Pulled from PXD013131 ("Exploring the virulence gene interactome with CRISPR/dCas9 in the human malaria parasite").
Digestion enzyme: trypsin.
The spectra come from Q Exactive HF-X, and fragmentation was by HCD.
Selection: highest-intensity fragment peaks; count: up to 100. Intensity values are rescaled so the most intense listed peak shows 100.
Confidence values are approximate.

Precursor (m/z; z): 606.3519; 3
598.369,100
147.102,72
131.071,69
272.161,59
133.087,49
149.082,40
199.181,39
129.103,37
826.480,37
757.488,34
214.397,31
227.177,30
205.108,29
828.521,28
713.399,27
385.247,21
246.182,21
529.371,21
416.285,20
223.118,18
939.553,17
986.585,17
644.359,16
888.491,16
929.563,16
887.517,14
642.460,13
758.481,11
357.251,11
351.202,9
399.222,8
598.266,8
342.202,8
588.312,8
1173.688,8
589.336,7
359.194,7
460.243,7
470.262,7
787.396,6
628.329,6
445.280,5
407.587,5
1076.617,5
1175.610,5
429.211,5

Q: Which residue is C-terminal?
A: Lysine, symbol K.

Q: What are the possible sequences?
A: IATKETPFTADLIGIVK
Confidence: 99%

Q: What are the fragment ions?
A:
y1-H2O 129.103
y2 246.182
b5++ 272.161
DLI internal 342.202
TKE internal 359.194
DLIG internal 399.222
y4 416.285
TKET internal 460.243
y5 529.371
b11++ 588.312
y6 642.460
b6 644.359
y7 757.488
y8 828.521
b8 888.491
y9 929.563
y10 1076.617
y11 1173.688
b11 1175.610